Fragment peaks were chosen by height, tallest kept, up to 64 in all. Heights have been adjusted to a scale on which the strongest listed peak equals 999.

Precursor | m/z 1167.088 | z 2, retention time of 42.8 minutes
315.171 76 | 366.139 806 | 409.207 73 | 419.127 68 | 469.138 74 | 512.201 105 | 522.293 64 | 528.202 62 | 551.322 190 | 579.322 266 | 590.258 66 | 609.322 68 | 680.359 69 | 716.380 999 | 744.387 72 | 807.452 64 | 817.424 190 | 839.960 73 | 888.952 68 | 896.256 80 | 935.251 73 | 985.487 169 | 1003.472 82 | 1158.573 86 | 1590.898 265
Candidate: VTVAAHHPGDFTPSVHASLDKF (prob. 90%)
Modified residues: none; Monoisotopic mass: 2332.1600 Da; Matched intensity: 47%; Order taken from the database: V1-H6, P8-D10, F11-V15, D20-F22
Fragment assignments:
- b7, 716.380
- b6, 579.322
- y7, 817.424
- b10, 985.487
- precursor-NH3++, 1158.573
- y3, 409.207
- y6, 680.359
- y5, 609.322
- y4, 522.293

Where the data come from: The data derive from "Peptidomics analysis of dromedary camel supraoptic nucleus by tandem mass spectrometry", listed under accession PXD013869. The sample under study is from Camelus dromedarius. Seasonal peptidomics of the dromedary camel supraoptic nucleus, part of a study linking hypothalamo-neurohypophyseal system adaptation to summer dehydration. Tissue extracts from summer (n=3) and winter (n=4) animals were pooled by season, fractionated by HPLC, and peptide-containing fractions were characterized by LC-MS/MS for qualitative comparison. Conditions of this sample: run type: fraction series; material: supraoptic nucleus; setting: winter; extract: aqueous 2,5-dihydroxybenzoic acid extract, C18 HPLC fraction. Was there a digestion step? No, the peptides were measured without protease treatment. Spectra were acquired on impact HD.